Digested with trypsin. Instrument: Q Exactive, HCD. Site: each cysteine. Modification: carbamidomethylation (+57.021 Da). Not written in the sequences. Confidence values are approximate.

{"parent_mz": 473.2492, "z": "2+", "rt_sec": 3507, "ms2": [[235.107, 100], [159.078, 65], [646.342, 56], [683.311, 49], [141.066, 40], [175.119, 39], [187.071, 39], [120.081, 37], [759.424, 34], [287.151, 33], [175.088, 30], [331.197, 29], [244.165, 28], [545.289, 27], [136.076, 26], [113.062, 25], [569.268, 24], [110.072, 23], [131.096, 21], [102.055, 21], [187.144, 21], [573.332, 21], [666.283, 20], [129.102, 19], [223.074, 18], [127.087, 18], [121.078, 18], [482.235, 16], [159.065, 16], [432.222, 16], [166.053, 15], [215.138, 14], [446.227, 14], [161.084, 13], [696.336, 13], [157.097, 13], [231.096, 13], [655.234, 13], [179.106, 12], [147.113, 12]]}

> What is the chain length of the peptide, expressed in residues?
9 amino acid residues.

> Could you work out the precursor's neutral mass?
Neutral mass: 944.484 Da; formula: (m/z − 1.00728) × 2.

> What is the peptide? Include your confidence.
GELTVDSPK - 0.99

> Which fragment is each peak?
E immonium (102.055), y1-H2O (129.102), y1 (147.113), a2 (159.078), b2 (187.071), y2 (244.165), y3 (331.197), y4 (446.227), y5 (545.289), y6 (646.342), y7 (759.424)

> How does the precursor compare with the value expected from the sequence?
The theoretical value, m/z 473.2480, yields a relative error of +2.5 ppm.

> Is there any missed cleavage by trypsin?
Count: 0.

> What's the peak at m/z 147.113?
m/z: 147.113 | Ion: y1 | Description: the last residue (K), charge 1+